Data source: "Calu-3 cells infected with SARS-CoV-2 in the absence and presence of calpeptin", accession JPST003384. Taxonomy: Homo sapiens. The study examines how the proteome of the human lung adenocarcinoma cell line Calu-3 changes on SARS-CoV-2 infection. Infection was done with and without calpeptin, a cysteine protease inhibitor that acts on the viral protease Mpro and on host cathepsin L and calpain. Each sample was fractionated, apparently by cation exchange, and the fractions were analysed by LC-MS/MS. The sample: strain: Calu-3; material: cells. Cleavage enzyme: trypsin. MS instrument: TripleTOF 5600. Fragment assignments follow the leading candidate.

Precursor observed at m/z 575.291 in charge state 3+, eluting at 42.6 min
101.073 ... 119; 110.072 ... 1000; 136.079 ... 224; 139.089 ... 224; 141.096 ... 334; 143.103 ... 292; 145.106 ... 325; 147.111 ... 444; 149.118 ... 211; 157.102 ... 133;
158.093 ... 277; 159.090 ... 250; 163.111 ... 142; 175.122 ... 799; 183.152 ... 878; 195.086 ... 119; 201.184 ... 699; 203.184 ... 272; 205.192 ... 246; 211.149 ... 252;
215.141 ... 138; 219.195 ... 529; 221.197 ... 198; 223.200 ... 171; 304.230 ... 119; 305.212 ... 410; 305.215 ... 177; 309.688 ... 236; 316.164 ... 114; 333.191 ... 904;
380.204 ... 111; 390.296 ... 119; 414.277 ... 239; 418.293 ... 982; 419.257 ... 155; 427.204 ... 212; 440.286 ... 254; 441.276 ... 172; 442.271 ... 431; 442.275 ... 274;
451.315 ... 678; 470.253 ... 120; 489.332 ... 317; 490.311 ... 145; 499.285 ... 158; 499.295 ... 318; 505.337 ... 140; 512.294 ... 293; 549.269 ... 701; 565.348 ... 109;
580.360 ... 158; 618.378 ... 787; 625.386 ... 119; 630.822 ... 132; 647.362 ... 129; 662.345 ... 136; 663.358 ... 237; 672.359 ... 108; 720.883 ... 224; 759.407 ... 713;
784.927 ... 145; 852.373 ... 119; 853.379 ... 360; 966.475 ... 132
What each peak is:
* 175.122 = y1
* 333.191 = y3
* 549.269 = y5
* 662.345 = y6
* 759.407 = y7
* 380.204 = y7++
* 442.271 = b1
* 499.295 = b2
* 852.373 = b5
* 158.093 = y1-NH3
* 316.164 = y3-NH3
* 414.277 = a1
* 618.378 = a3
* 110.072 = imm(H)
* 305.215 = cleaved tag
Hits:
  [iTRAQ8plex]-HGFC[Methylthio]GIPITDTGR (prob. 99%)
Mods: an iTRAQ 8-plex tag on the N-terminus and methylthio (MMTS) blocking on C4 | Theoretical neutral mass: 1722.8489 Da | Share of listed intensity explained: 35% | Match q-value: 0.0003 | Measured neutral mass: 1722.851 Da | Stretches of unproven order: F3-G5, T9-D10, T11-G12